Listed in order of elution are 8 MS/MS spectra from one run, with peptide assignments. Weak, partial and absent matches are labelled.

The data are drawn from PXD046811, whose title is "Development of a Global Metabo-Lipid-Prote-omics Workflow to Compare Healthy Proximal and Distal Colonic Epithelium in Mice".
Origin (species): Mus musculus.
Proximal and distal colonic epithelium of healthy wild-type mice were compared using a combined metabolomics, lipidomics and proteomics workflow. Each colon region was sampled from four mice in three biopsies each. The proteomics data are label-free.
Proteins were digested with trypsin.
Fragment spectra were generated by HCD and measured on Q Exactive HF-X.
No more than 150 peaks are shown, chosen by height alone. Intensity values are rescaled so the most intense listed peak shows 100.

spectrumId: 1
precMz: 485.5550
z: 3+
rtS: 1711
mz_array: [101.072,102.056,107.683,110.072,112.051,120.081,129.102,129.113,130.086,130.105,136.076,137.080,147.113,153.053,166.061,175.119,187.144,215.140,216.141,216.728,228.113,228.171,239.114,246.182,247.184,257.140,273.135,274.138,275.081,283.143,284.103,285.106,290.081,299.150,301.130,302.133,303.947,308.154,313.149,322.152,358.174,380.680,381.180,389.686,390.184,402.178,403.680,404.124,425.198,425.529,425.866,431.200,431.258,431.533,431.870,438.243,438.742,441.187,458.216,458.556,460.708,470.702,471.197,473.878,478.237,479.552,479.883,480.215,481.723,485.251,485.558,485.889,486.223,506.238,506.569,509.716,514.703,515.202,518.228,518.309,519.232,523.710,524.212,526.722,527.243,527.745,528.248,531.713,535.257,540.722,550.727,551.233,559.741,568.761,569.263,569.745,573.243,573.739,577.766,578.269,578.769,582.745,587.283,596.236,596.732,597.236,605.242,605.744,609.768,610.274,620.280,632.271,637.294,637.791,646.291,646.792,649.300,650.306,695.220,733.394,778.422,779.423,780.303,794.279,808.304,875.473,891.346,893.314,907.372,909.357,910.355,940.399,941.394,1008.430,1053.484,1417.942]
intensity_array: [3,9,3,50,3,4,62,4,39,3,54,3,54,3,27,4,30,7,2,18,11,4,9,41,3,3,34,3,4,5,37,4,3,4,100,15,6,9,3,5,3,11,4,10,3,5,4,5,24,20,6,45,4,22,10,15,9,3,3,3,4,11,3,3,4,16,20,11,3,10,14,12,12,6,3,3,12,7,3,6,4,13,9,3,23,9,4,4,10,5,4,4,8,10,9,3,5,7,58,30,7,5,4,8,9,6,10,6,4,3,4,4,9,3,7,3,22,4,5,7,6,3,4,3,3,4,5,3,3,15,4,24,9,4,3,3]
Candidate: YHTIN(-nh3)GHNC(cam)EVK
Certainty: leaning
Next best: none close
Neutral mass: 1453.643 Da
Fragment ions: imm(E) (102.056) | imm(H) (110.072) | y1-H2O (129.102) | y1-NH3 (130.086) | y1-H2O 13C (130.105) | imm(Y) (136.076) | imm(Y) 13C (137.080) | y1 (147.113) | int(TI-CO) (187.144) | int(TI) (215.140) | int(TI) 13C (216.141) | y2-H2O (228.171) | int(HT) (239.114) | y2 (246.182) | y2 13C (247.184) | a2 (273.135) | a2 13C (274.138) | int(NC(cam)) (275.081) | int(C(cam)E) (290.081) | b2 (301.130) | b2 13C (302.133) | b3 (402.178) | b7^2 (403.680) | int(NC(cam)E) (404.124) | y11^3 (431.200) | y11^3 13C (431.533) | y11^3 13C2 (431.870) | b8^2 (460.708) | y8^2 (470.702) | parent-H2O^3 (479.552) | parent-NH3^3 (479.883) | parent-NH3^3 13C (480.215) | parent^3 (485.558) | parent^3 13C (485.889) | parent^3 13C2 (486.223) | y4-NH3 (518.228) | y9^2 (527.243) | y9^2 13C (527.745) | y9^2 13C2 (528.248) | b9-H2O^2 (531.713) | y4 (535.257) | b9^2 (540.722) | y10-H2O^2 (568.761) | y10-H2O^2 13C (569.263) | y10^2 (577.766) | y10^2 13C (578.269) | y10^2 13C2 (578.769) | b10-H2O^2 (596.236) | b10-NH3^2 (596.732) | b10-NH3^2 13C (597.236) | b10^2 (605.242) | b10^2 13C (605.744) | y5-NH3 (632.271) | y11-H2O^2 (637.294) | y11-H2O^2 13C (637.791) | y11^2 (646.291) | y11^2 13C (646.792) | y5 (649.300) | y5 13C (650.306) | y8 (940.399) | y8 13C (941.394) | y9 (1053.484)

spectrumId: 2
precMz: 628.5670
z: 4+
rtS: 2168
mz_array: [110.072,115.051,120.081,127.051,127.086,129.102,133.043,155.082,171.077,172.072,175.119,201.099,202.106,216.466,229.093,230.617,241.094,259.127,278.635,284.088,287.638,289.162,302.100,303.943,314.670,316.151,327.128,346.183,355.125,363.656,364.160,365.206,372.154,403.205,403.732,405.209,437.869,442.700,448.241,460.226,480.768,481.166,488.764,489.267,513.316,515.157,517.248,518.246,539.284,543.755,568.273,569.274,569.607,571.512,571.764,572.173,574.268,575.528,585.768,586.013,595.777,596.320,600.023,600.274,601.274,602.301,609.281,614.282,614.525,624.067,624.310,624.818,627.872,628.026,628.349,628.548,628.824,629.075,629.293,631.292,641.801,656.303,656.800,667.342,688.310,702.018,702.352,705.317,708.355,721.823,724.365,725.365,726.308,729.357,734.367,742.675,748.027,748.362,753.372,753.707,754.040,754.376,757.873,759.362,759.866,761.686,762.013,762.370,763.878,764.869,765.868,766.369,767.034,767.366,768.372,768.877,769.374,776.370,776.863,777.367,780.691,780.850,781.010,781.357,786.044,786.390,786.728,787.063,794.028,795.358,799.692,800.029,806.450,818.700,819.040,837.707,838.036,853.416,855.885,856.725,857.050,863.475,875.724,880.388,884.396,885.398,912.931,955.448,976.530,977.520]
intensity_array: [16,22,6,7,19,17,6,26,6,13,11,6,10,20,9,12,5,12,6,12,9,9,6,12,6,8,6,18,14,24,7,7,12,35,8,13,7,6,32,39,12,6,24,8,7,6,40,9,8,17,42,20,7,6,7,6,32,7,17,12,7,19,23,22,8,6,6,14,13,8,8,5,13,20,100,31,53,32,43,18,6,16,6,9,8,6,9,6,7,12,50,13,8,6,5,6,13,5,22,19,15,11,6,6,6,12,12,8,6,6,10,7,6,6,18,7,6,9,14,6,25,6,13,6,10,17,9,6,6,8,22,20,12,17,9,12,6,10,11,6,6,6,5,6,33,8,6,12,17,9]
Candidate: GPVGPHGPPGKDGTSGHP(ox)GPIGPP(ox)GPR
Certainty: doubtful
Next best: none close
Neutral mass: 2510.239 Da
Fragment ions: imm(H) (110.072) | a2 (127.086) | b2 (155.082) | y1 (175.119) | y8^2 (403.732) | y10^2 (488.764) | y10^2 13C (489.267) | y5 (539.284) | y6 (596.320) | b7 (602.301) | parent-H2O^4 (624.067) | parent-NH3^4 (624.310) | y22^3 (702.018) | y22^3 13C (702.352) | y15^2 (708.355) | y23^3 (734.367) | y24^3 (753.372) | y24^3 13C (753.707) | y24^3 13C2 (754.040) | y24^3 13C3 (754.376) | b17-H2O^2 (759.362) | b17-NH3^2 (759.866) | y16^2 (765.868) | y16^2 13C (766.369) | b17^2 (768.372) | b17^2 13C (768.877) | b17^2 13C2 (769.374) | y25^3 (786.390) | y25^3 13C (786.728) | y25^3 13C2 (787.063) | y8 (806.450) | b10 (853.416) | y9 (863.475) | y10 (976.530)

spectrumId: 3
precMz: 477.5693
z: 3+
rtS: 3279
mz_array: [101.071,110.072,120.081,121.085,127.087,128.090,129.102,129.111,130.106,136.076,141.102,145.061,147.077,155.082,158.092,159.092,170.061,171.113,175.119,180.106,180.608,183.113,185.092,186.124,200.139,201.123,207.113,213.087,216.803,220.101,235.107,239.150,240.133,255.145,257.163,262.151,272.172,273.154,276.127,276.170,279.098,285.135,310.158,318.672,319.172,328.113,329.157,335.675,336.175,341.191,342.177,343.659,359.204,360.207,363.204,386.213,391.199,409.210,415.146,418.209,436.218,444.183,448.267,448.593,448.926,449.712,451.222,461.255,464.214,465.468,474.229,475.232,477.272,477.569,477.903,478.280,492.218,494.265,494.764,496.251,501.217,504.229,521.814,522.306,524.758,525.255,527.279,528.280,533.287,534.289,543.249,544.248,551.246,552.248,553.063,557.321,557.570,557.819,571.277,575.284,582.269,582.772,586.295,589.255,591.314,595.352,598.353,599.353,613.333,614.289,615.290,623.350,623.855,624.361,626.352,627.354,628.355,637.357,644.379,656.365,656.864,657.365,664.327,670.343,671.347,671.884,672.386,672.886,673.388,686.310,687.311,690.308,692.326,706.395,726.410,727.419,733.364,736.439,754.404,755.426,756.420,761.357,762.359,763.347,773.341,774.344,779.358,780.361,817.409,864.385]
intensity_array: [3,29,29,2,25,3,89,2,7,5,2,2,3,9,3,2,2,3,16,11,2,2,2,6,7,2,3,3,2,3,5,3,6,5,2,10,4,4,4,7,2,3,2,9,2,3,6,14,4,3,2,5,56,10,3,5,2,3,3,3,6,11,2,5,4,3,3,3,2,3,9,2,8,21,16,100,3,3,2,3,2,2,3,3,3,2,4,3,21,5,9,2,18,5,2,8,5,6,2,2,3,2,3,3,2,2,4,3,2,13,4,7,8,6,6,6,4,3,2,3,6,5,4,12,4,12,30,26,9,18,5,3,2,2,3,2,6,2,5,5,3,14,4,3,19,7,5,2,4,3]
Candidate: RGN(deam)DVAFHFNPR
Certainty: fairly confident
Next best: none close
Formula: C63H91N21O18
Calculated monoisotopic mass: 1429.6851 Da
Neutral mass: 1429.686 Da
Fragment ions: imm(H) (110.072) | imm(F) (120.081) | imm(F) 13C (121.085) | y1-NH3 (158.092) | y1 (175.119) | y2-NH3 (255.145) | y2 (272.172) | b3 (329.157) | y5^2 (335.675) | y5^2 13C (336.175) | y3 (386.213) | y6^2 (409.210) | y7-NH3^2 (436.218) | b4 (444.183) | b8^2 (449.712) | parent^3 (477.569) | parent^3 13C (477.903) | y8^2 (494.265) | y8^2 13C (494.764) | y4 (533.287) | y4 13C (534.289) | b5 (543.249) | b5 13C (544.248) | a6 (586.295) | b6 (614.289) | b6 13C (615.290) | y5 (670.343) | y5 13C (671.347) | a7 (733.364) | b7 (761.357) | b7 13C (762.359) | y6 (817.409)

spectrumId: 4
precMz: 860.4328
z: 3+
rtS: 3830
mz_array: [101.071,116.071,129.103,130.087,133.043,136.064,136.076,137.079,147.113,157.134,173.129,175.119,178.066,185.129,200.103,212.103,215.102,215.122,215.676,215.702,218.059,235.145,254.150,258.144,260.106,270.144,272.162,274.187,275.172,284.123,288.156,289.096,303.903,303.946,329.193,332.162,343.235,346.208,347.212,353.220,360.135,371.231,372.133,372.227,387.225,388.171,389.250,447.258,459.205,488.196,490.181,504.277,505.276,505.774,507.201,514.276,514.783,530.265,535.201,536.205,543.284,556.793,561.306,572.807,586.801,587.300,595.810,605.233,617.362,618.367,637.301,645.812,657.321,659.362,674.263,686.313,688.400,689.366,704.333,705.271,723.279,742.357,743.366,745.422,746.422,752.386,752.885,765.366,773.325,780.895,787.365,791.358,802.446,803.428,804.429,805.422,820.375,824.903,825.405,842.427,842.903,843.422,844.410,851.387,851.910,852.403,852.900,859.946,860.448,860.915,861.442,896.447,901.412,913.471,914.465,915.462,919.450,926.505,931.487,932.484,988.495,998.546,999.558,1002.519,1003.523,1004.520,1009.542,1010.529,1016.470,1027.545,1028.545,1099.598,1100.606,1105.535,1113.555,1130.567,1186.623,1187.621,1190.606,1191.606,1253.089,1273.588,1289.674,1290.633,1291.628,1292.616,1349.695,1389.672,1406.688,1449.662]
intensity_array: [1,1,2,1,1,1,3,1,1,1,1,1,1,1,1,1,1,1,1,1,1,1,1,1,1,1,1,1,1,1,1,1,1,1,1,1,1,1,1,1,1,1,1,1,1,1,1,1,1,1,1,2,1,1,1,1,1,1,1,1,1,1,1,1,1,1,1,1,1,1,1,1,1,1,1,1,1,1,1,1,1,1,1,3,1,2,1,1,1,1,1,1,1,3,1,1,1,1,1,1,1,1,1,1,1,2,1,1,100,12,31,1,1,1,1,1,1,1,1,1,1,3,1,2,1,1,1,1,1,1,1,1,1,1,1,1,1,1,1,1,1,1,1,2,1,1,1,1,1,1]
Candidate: IASVKPSDAGTYVC(cam)QAQN(deam)ALGTAQK
Certainty: confident
Next best: none close
Formula: C109H179N31O39S
Calculated monoisotopic mass: 2578.2697 Da
Neutral mass: 2578.277 Da
Fragment ions: imm(Q) (101.071) | y1-H2O (129.103) | y1-NH3 (130.087) | imm(C(cam)) (133.043) | imm(Y) (136.076) | imm(Y) 13C (137.079) | y1 (147.113) | a2 (157.134) | b2 (185.129) | int(QA) (200.103) | b3-H2O (254.150) | y2-NH3 (258.144) | int(VC(cam)) (260.106) | b3 (272.162) | y2 (275.172) | int(C(cam)Q) (289.096) | a4 (343.235) | y3 (346.208) | y3 13C (347.212) | b4-H2O (353.220) | int(C(cam)QA) (360.135) | b4 (371.231) | y4 (447.258) | int(VC(cam)QA) (459.205) | int(C(cam)QAQ) (488.196) | y5 (504.277) | b11^2 (514.276) | b11^2 13C (514.783) | y11-H2O^2 (556.793) | b12-H2O^2 (586.801) | b12-H2O^2 13C (587.300) | b12^2 (595.810) | y6 (617.362) | y6 13C (618.367) | y12-NH3^2 (637.301) | y12^2 (645.812) | y7 (688.400) | y8 (803.428) | y8 13C (804.429) | b16^2 (824.903) | b16^2 13C (825.405) | y9-H2O (913.471) | y9-NH3 (914.465) | y9-NH3 13C (915.462) | b10 (926.505) | y9 (931.487) | y9 13C (932.484) | y10 (1002.519) | y10 13C (1003.523) | y10 13C2 (1004.520) | b11-H2O (1009.542) | b11-NH3 (1010.529) | b11 (1027.545) | b11 13C (1028.545) | y11-NH3 (1113.555) | b12 (1190.606) | b12 13C (1191.606) | y12-NH3 (1273.588) | b13 (1289.674) | y13 (1389.672)

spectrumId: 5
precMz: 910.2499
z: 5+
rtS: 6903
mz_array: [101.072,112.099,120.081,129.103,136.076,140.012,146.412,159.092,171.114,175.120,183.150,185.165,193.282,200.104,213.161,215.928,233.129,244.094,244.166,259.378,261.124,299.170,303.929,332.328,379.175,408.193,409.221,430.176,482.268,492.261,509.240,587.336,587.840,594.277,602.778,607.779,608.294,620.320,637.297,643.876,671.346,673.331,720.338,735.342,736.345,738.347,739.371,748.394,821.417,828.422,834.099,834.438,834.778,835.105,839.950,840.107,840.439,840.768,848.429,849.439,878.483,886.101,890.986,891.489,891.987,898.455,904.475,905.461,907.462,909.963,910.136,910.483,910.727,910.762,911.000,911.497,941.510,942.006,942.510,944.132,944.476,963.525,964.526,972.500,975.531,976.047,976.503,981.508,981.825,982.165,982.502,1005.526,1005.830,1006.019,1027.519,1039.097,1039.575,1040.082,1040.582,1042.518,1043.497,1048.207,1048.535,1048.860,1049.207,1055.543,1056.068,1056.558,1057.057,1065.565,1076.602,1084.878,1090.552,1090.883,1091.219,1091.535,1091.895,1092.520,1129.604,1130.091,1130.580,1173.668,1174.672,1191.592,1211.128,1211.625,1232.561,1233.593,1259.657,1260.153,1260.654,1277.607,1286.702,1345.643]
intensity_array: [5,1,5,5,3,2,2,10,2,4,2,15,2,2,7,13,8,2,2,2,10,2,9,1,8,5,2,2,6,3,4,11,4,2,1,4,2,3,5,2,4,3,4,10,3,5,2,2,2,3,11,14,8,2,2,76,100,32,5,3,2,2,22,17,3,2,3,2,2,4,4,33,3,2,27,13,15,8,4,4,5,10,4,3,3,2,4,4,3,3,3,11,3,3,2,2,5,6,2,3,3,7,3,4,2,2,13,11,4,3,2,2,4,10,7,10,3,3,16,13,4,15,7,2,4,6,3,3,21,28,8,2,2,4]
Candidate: KIEDLGAAMEEALILDNKYTEHSTVGLAQQWDQLDQLGM(ox)R isolated at M+1
Certainty: tentative
Next best: KIEDLGAAMEEALILDN(deam)KYTEHSTVGLAQQWDQLDQLGM(ox)R [doubtful]
Neutral mass: 4546.213 Da (M+1 peak)
Fragment ions for the first candidate: imm(Q) (101.072) | imm(Y) (136.076) | imm(W) (159.092) | y1 (175.120) | y3 (379.175) | y4 (492.261) | b11^2 (594.277) | y5 (620.320) | y6-CH4SO (671.346) | y6 (735.342) | y6 13C (736.345) | y7 (848.429) | y7 13C (849.439) | b17-NH3^2 (905.461) | y8 (976.503) | b27^3 (981.508) | y9-CH4SO (1027.519) | b30^3 (1090.552) | b30^3 13C (1090.883) | b30^3 13C2 (1091.219) | y9 (1091.535) | b33^3 (1233.593) | y10 (1277.607)

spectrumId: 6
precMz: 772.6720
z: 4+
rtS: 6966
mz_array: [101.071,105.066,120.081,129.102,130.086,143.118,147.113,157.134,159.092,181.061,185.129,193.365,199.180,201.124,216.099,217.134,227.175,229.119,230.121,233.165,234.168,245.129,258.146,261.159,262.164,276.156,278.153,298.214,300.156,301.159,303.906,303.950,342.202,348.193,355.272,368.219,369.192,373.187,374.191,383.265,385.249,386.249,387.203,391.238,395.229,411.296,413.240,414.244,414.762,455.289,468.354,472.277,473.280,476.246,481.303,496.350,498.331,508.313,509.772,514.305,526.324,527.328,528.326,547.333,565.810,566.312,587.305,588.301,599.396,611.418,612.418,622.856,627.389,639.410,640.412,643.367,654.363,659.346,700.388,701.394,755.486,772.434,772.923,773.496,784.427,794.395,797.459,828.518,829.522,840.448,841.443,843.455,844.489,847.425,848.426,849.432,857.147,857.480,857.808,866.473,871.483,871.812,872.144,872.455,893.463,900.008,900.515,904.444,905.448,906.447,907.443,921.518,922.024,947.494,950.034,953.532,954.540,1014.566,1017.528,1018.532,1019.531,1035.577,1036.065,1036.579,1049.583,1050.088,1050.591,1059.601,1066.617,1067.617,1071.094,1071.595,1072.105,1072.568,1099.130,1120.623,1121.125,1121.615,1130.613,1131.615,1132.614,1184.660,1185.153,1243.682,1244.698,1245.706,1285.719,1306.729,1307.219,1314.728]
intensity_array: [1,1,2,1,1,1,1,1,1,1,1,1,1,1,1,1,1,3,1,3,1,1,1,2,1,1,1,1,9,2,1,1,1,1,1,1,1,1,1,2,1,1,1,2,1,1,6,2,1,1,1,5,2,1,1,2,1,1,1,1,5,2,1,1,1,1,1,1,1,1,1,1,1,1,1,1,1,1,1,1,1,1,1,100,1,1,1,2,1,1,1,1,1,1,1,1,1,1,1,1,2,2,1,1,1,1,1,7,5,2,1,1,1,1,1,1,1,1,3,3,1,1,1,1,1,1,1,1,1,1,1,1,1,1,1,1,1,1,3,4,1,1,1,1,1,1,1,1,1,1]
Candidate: FLSQPFQVAEVFTGHMGK(carb)LVPLKETIK
Certainty: doubtful
Next best: none close
Neutral mass: 3086.659 Da
Fragment ions: imm(Q) (101.071) | imm(F) (120.081) | y1-H2O (129.102) | y1-NH3 (130.086) | y1 (147.113) | a2 (233.165) | a2 13C (234.168) | b2 (261.159) | b2 13C (262.164) | int(VAE) (300.156) | int(VAE) 13C (301.159) | b3 (348.193) | int(QPF) (373.187) | int(QPF) 13C (374.191) | y7^2 (414.762) | y8-H2O^2 (455.289) | y4-H2O (472.277) | y4-H2O 13C (473.280) | b4 (476.246) | y14^2 (797.459) | y7 (828.518) | y7 13C (829.522) | b7 (848.426) | b7 13C (849.432) | y23^3 (871.483) | y23^3 13C (871.812) | y23^3 13C2 (872.144) | y16^2 (921.518) | y16^2 13C (922.024) | b8 (947.494) | b9 (1018.532) | b9 13C (1019.531) | y18^2 (1035.577) | y19^2 (1071.094) | y19^2 13C (1071.595) | y19^2 13C2 (1072.105) | y20^2 (1120.623) | y20^2 13C (1121.125) | y21^2 (1184.660) | y21^2 13C (1185.153) | y23^2 (1306.729)

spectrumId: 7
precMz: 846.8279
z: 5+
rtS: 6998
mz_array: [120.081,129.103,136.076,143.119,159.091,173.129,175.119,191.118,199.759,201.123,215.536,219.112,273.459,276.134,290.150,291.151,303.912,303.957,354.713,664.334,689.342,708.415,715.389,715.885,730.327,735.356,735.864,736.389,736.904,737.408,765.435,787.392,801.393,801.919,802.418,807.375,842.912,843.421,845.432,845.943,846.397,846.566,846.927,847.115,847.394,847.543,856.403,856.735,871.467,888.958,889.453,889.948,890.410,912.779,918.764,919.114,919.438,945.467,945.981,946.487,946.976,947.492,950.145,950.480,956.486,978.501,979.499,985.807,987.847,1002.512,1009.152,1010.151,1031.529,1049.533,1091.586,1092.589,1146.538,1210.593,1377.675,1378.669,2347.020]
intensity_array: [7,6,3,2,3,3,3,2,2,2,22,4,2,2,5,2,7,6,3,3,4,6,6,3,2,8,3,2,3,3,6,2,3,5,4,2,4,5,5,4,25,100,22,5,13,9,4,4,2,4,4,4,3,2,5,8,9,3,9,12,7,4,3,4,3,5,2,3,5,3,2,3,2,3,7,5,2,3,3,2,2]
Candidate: KYSVWIGGSILASLSTFQQMW(kyn)ITKQEYDEAGPSIVHR
Certainty: doubtful
Next best: none close
Neutral mass: 4229.103 Da
Fragment ions: imm(F) (120.081) | imm(Y) (136.076) | imm(W) (159.091) | y1 (175.119) | y6^2 (354.713) | b5 (664.334) | y6 (708.415) | y7 (765.435) | parent-NH3^5 (843.421) | y21^3 (856.403) | y21^3 13C (856.735) | y23^3 (919.114) | b9 (978.501) | b9 13C (979.499) | y25^3 (985.807) | b10 (1091.586) | b10 13C (1092.589) | y19^2 (1146.538) | y20^2 (1210.593)

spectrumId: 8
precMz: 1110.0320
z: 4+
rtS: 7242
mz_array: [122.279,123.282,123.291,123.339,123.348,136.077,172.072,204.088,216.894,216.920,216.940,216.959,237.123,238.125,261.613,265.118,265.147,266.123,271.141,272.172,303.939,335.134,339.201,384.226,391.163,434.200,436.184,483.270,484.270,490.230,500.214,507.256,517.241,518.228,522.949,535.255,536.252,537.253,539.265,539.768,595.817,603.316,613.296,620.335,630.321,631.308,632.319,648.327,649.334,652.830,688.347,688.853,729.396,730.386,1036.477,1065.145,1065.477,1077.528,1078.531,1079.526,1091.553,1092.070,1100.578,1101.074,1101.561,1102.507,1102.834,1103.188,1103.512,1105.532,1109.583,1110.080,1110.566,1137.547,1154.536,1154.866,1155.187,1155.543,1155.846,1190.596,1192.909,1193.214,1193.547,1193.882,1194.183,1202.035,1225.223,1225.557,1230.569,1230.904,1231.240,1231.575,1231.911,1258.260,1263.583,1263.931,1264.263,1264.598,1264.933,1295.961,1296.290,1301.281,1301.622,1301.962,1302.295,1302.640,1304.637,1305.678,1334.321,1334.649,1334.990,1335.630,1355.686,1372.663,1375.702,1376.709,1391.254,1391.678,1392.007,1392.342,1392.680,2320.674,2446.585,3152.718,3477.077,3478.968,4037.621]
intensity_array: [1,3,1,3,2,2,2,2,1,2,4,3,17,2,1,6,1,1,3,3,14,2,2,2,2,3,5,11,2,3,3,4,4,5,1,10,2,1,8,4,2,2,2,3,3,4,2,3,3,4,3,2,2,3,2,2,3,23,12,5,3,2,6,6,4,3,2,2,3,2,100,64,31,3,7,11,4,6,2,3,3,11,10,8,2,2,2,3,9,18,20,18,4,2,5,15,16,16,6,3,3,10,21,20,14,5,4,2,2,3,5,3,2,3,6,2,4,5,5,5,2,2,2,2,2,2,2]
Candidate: TYGNVLVLDGVIQC(cam)TERDEFSYQEMIANLPLC(cam)SHPNPR isolated at M+1
Certainty: tentative
Next best: TYGNVLVLDGVIQC(cam)TER(cit)DEFSYQEMIANLPLC(cam)SHPNPR [doubtful]; TYGNVLVLDGVIQ(deam)C(cam)TERDEFSYQEMIANLPLC(cam)SHPNPR [doubtful]
Neutral mass: 4436.099 Da (M+1 peak)
Fragment ions for the first candidate: imm(Y) (136.077) | int(GN) (172.072) | a2 (237.123) | a2 13C (238.125) | b2 (265.118) | b2 13C (266.123) | int(GNV) (271.141) | y2 (272.172) | int(YGN) (335.134) | int(GNVL) (384.226) | y7^2 (434.200) | b4 (436.184) | y4 (483.270) | y4 13C (484.270) | a5 (507.256) | b5-H2O (517.241) | b5-NH3 (518.228) | b5 (535.255) | y9^2 (539.265) | y9^2 13C (539.768) | y10^2 (595.817) | y5 (620.335) | b6-H2O (630.321) | b6-NH3 (631.308) | b6 (648.327) | b6 13C (649.334) | y11^2 (652.830) | y12^2 (688.347) | y12^2 13C (688.853) | b7-H2O (729.396) | b7-NH3 (730.386) | y9 (1077.528) | y9 13C (1078.531) | y9 13C2 (1079.526) | y27^3 (1102.507) | y27^3 13C (1102.834) | parent-NH3^4 (1105.532) | y19^2 (1137.547) | y29^3 (1154.536) | y29^3 13C (1154.866) | y10 (1190.596) | y31^3 (1230.569) | y31^3 13C (1230.904) | y31^3 13C2 (1231.240) | y31^3 13C3 (1231.575) | y32^3 (1263.583) | y33^3 (1301.281) | y33^3 13C (1301.622) | y33^3 13C2 (1301.962) | y33^3 13C3 (1302.295) | y11 (1304.637) | y34^3 (1334.321) | y34^3 13C (1334.649) | y34^3 13C2 (1334.990) | b23-H2O^2 (1335.630) | y12 (1375.702) | y12 13C (1376.709)